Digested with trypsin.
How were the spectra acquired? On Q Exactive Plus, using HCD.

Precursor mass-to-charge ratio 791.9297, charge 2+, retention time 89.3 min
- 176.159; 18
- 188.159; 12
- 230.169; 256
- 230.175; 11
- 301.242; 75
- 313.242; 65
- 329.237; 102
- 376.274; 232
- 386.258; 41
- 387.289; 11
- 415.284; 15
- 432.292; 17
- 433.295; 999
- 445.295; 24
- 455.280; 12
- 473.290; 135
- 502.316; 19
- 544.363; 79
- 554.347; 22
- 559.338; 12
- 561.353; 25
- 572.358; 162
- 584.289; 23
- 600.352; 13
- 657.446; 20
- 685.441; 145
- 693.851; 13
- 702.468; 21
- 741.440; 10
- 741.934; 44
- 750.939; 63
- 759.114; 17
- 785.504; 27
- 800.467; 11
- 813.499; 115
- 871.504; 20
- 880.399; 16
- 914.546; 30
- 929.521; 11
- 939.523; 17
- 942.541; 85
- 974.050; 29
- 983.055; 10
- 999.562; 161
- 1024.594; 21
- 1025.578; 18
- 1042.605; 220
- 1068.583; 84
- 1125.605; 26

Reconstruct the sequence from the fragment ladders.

The neutral mass is 1581.845 Da for the 2+ precursor at m/z 791.9297.

The y series goes from the C-terminus, and its starting value is water plus a proton (19.018):
y1 376.274: +357.256 = K(+229.16)
y2 433.295: +57.021 = G
y3 584.289: +150.994 = C(+47.98)
From: last y ion; to: whole peptide (MH+); difference: 998.56 = a gap of unknown composition

b ions in order from the N-terminus, measured from a proton (1.007):
b1 329.237: +328.230 = V with the terminal +229.16
b2 386.258: +57.021 = G
b3 473.290: +87.032 = S
b4 572.358: +99.068 = V
b5 685.441: +113.083 = L/I
b6 813.499: +128.058 = Q
b7 942.541: +129.042 = E
b8 999.562: +57.021 = G
Mass difference, last b ion to MH+ minus H2O: 565.28 = a gap of unknown composition

The peptide in the match is (+229.16)-VGSVLQEGC(+47.98)GK(+229.16), at 1581.844 Da by calculation. Note that the steps do not separate L from I.

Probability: 0.90
Identified fragments: y(1) at 376.274, y(2) at 433.295, y(3) at 584.289, b(1) at 329.237, b(2) at 386.258, b(3) at 473.290, b(4) at 572.358, b(5) at 685.441, b(6) at 813.499, b(7) at 942.541, b(8) at 999.562, y(2)-H2O at 415.284, y(6)-H2O at 880.399, b(3)-H2O at 455.280, b(4)-H2O at 554.347, a(1) at 301.242, a(3) at 445.295, a(4) at 544.363, a(5) at 657.446, a(6) at 785.504, a(7) at 914.546, cleaved tag at 230.169